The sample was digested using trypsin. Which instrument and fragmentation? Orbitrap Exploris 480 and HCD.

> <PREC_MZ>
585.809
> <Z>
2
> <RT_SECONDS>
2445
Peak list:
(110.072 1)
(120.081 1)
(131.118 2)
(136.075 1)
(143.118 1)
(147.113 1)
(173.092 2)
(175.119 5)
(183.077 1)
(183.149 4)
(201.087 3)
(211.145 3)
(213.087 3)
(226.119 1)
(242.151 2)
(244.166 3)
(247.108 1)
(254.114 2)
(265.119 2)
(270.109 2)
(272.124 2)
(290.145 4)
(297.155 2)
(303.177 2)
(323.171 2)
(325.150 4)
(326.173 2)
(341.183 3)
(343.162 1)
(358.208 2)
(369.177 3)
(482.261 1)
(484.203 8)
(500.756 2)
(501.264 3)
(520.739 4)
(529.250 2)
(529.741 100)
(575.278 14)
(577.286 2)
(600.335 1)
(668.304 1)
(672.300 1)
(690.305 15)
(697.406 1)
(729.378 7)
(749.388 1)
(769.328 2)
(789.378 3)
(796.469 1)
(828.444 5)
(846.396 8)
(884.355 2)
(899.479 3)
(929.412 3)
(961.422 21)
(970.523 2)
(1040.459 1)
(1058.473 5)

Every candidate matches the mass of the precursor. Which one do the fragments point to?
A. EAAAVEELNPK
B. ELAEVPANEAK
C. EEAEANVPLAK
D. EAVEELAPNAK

Best fit: A

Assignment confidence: secure
Identified fragments: 147.113 is y1+ | 244.166 is y2+ | 358.208 is y3+ | 600.335 is y5+ | 729.378 is y6+ | 828.444 is y7+ | 899.479 is y8+ | 970.523 is y9+ | 201.087 is b2+ | 272.124 is b3+ | 343.162 is b4+ | 341.183 is y3-NH3+ | 183.077 is b2-H2O+ | 254.114 is b3-H2O+ | 325.150 is b4-H2O+ | 173.092 is a2+ | 577.286 is precursor-NH3++